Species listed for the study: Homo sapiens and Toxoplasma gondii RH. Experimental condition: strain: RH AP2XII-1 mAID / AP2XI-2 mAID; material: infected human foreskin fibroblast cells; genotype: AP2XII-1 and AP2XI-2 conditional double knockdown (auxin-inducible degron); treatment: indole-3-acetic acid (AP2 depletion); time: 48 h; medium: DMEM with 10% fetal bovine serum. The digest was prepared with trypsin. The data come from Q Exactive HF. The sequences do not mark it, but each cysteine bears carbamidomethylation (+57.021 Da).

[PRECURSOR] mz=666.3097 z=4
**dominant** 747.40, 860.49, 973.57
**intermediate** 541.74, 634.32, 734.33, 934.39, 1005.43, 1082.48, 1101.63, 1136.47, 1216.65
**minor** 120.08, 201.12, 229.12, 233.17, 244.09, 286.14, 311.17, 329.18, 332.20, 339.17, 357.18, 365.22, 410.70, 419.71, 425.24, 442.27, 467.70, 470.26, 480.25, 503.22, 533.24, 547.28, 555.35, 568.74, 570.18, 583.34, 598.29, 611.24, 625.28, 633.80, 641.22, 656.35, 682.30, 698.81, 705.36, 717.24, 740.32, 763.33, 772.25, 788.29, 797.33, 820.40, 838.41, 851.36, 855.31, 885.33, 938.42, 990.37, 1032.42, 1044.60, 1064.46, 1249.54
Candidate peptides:
#1 VKHEQTDEDIAFLMAHDSDDFAK (confident, 99%)
Modifications: none
Monoisotopic mass: 2661.2017 Da
Precursor error: +3.0 ppm
Bonds covered: 12 of 22
Fragment ions: 120.08 imm(F) | 201.12 y2-NH3 | 332.20 int(IAF) | 365.22 y3 | 410.70 b7-H2O++ | 419.71 b7++ | 467.70 y8++ | 480.25 y4 | 503.22 y9++ | 533.24 b9-NH3++ | 541.74 b9++ | 568.74 y10++ | 598.29 b10++ | 625.28 y11++ | 633.80 b11++ | 682.30 y6 | 698.81 y12++ | 705.36 b6-H2O | 734.33 y13++ | 797.33 y7 | 820.40 b7-H2O | 838.41 b7 | 934.39 y8 | 1005.43 y9 | 1064.46 b9-H2O | 1082.48 b9 | 1136.47 y10 | 1249.54 y11
Likely also present: IDGAILISGISDR (2+), giving 229.12 b2 | 286.14 b3 | 357.18 b4 | 470.26 b5 | 547.28 y5 | 583.34 b6 | 634.32 y6 | 747.40 y7 | 860.49 y8 | 973.57 y9 | 1044.60 y10 | 1101.63 y11 | 1216.65 y12